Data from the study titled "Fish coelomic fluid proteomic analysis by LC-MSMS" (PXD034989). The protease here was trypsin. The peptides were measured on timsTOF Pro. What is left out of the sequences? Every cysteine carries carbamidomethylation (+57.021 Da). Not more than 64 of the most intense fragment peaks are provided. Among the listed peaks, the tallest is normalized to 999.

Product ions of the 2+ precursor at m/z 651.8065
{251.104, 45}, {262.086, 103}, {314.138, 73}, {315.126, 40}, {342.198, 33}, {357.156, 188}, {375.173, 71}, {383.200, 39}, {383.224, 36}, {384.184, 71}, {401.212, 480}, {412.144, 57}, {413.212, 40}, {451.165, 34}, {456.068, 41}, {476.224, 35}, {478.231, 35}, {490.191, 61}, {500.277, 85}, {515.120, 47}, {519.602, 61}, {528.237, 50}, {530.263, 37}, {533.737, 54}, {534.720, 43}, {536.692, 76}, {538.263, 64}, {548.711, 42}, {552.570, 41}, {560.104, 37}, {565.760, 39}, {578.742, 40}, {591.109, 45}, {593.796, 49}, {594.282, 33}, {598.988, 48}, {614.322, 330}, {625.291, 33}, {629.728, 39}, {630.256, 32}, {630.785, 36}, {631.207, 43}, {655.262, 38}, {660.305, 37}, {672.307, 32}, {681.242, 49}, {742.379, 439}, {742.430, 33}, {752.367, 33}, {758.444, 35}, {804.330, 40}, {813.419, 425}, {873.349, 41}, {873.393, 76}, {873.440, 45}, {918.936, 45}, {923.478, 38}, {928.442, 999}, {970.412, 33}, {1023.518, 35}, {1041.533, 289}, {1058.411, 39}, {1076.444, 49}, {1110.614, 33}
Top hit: CTIDAQNVPER
Certainty: 99%
PTMs: only the fixed ones | Cleavages seen: 7 of 10 | Observed mass: 1301.598 Da | Order taken from the database: C1-T2, P9-R11
Fragment assignments: 401.212 (y3 +PER), 500.277 (y4 +V), 614.322 (y5 +N), 742.379 (y6 +Q), 813.419 (y7 +A), 928.442 (y8 +D), 1041.533 (y9 +I), 262.086 (b2 +CT), 375.173 (b3 +I), 490.191 (b4 +D), 383.200 (y3-H2O), 384.184 (y3-NH3), 1023.518 (y9-H2O), 357.156 (b3-H2O), 315.126 (int(DAQ)), 413.212 (int(AQNV))